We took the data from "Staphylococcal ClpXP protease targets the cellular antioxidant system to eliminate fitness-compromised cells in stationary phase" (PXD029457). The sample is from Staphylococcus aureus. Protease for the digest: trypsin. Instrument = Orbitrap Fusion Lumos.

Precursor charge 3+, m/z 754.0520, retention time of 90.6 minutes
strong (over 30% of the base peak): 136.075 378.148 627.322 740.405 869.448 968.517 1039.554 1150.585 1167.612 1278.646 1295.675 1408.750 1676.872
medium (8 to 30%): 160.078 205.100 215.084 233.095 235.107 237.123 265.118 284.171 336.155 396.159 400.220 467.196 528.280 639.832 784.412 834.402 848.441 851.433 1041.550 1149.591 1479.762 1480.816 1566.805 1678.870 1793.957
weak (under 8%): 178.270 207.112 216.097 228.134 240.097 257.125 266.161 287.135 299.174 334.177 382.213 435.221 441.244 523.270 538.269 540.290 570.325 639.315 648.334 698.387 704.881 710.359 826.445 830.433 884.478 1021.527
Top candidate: MTYAVQSALQQAVELSQQHK [firm, 99%]
Molecular formula: C97H158N28O32S
Calculated mass: 2259.1318 Da
Mass error: +1.1 ppm
Share of listed intensity explained: 84%
Bonds covered: 13 of 19
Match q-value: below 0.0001
Source protein: Chaperone protein ClpB (clpB, Q99VB5)
Protein positions: 6-25
Residues whose order the peaks leave open: M1-T2, V5-A8, H19-K20
What each peak is:
- imm. Y, 136.075
- a2+, 205.100
- int YA-CO, 207.112
- b2-H2O+, 215.084
- int QS, 216.097
- int VQ, 228.134
- b2+, 233.095
- int YA, 235.107
- int TY-CO, 237.123
- int QQ, 257.125
- int TY, 265.118
- y2-H2O+, 266.161
- y2+, 284.171
- int QSA, 287.135
- int YAV, 334.177
- int TYA, 336.155
- b3-H2O+, 378.148
- b3+, 396.159
- int QSAL, 400.220
- int TYAV, 435.221
- int ALQQ, 441.244
- b4+, 467.196
- y4+, 540.290
- y5+, 627.322
- y11-NH3++, 639.832
- y11++, 648.334
- y12++, 704.881
- y6+, 740.405
- y7-H2O+, 851.433
- y7+, 869.448
- y8+, 968.517
- y9+, 1039.554
- y10-H2O+, 1149.591
- y10-NH3+, 1150.585
- y10+, 1167.612
- y11-NH3+, 1278.646
- y11+, 1295.675
- y12+, 1408.750
- y15-H2O+, 1676.872
- y16+, 1793.957